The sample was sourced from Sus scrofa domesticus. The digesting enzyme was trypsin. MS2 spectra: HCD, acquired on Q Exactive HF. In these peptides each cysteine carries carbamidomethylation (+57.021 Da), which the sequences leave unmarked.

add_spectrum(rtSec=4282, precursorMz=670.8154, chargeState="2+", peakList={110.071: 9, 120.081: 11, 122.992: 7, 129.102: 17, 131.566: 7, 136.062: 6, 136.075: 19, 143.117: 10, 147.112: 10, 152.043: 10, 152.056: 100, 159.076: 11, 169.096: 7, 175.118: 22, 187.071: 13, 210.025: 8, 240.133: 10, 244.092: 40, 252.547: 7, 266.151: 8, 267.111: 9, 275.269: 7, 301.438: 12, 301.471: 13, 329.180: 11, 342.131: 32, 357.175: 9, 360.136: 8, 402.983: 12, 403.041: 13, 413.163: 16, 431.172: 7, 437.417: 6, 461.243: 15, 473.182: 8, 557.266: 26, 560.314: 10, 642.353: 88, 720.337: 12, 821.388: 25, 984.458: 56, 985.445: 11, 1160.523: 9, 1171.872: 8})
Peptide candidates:
#1 DAGIYTCVATNR (0.99)
Modified residues: only the fixed ones
Precursor mass error: -2.1 ppm
Share of listed intensity explained: 32%
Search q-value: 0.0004
Observed mass: 1339.616 Da
Residues whose order the peaks leave open: D1-A2, A9-N11
Assignments: Imm-Y 136.08, a2 159.08, y1 175.12, b2 187.07, b3 244.09, a4 329.18, b4 357.18, y4 461.24, y5 560.31, y6 720.34, y7 821.39, y8 984.46